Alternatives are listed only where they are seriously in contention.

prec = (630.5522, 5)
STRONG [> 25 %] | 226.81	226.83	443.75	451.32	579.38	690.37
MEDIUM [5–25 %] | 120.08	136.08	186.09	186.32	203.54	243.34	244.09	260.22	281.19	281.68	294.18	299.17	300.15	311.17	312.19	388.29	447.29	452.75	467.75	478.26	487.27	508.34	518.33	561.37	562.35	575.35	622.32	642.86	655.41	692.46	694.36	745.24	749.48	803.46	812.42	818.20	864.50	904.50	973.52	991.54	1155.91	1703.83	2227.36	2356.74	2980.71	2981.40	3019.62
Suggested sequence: [+304.2071]-AAAGDLTSPITVSGADAIGQLADGIQK[+304.2071]
Chance of being right: 90%
Elemental formula: C124[13C]14H232N32[15N]4O46
Monoisotopic mass: 3147.7273 Da
Precursor mass error: -0.8 ppm
Bond coverage: 12 of 26
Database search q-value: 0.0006
Neutral mass: 3147.725 Da
Ions assigned:
186.09 internal-GQ
244.09 internal-AGD
281.68 y2-NH3++
294.18 internal-PIT-H2O
299.17 internal-IGQ
300.15 internal-DAI
312.19 internal-PIT
447.29 b2
451.32 y1
518.33 b3
561.37 y2-H2O
562.35 y2-NH3
575.35 b4
579.38 y2
690.37 b5
692.46 y3
749.48 y4
803.46 b6
864.50 y5
904.50 b7
973.52 b8-H2O
991.54 b8

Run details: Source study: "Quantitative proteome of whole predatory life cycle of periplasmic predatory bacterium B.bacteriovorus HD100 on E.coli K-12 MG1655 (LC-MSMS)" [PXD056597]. Material from Bdellovibrio bacteriovorus HD100 was analysed. Sample conditions: strain: HD100 and K-12 MG1655; material: cell pellet; genotype: wild type; medium: Ca/HEPES buffer. The peptides come from proteins digested with trypsin. MS used: Orbitrap Fusion Lumos.